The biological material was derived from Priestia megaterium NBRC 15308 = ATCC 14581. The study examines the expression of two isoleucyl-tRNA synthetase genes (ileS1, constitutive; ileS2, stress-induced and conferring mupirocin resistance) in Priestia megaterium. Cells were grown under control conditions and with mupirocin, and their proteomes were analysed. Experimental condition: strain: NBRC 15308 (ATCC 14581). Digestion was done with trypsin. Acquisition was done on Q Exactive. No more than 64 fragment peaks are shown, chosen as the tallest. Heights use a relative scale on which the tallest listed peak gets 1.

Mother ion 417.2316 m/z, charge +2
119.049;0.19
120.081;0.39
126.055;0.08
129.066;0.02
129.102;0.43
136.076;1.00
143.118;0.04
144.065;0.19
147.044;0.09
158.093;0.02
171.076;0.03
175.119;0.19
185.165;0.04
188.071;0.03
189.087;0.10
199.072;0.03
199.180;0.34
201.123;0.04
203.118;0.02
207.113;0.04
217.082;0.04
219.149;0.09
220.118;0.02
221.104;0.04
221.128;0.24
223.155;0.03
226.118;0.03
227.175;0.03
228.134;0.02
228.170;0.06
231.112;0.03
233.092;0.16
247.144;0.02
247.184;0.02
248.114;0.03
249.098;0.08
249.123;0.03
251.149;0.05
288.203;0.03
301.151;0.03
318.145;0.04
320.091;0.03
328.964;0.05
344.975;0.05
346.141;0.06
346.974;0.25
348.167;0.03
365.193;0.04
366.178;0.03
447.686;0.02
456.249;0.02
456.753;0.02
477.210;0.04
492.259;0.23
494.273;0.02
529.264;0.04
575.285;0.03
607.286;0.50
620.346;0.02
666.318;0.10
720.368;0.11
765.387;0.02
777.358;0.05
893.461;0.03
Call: IIDCTIR (0.80); ILDCTIR (0.15)
Peak labels, taking the likeliest candidate: y_1 (175.119) | y_2 (288.203) | y_4 (492.259) | y_5 (607.286) | y_6 (720.368) | b_2 (227.175) | y_1-NH3 (158.093) | a_2 (199.180) | internal DCT (320.091)